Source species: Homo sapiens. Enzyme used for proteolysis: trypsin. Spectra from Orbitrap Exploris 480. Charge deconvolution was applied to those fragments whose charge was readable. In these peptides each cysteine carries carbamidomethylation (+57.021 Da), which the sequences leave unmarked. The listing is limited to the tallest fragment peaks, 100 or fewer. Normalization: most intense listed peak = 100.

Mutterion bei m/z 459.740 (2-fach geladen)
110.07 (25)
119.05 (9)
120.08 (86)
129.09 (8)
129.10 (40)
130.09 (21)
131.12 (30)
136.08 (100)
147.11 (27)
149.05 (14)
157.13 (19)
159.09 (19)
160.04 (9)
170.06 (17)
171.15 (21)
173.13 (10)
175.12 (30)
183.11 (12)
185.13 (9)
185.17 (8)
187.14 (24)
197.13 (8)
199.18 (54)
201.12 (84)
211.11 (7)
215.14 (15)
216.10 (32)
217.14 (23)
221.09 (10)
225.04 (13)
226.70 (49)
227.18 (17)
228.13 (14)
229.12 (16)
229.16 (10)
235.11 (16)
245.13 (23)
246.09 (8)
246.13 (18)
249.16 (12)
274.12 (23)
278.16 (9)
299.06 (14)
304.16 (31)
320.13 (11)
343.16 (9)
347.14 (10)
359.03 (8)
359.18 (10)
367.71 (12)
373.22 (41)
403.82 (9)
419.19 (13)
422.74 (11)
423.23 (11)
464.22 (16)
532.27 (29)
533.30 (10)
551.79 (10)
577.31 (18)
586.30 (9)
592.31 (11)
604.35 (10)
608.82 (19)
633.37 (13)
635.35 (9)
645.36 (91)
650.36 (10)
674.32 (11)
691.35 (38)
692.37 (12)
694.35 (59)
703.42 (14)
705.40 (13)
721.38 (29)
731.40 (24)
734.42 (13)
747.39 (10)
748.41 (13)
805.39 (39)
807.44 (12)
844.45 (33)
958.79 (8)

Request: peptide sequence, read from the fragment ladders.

With a charge of 2+, the precursor at m/z 459.740 amounts to 917.465 Da as a neutral molecule.

y series (read from the C-terminus; start 19.018, water plus a proton):
y1 175.12: +156.10 = R
y2 304.16: +129.04 = E
y3 419.19: +115.03 = D
y4 532.27: +113.08 = L/I
y5 645.36: +113.09 = L/I
y6 805.39: +160.03 = C(+57.02)
How far from the last y ion to MH+? 113.08 = L/I

The peptide LCLLDER is the match, with a theoretical mass of 917.464 Da. These steps cannot tell L from I.

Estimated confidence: 0.99
Fragment annotation: y1 at 175.12 | y2 at 304.16 | y3 at 419.19 | y4 at 532.27 | y5 at 645.36 | y6 at 805.39 | b2 at 274.12 | a2 at 246.13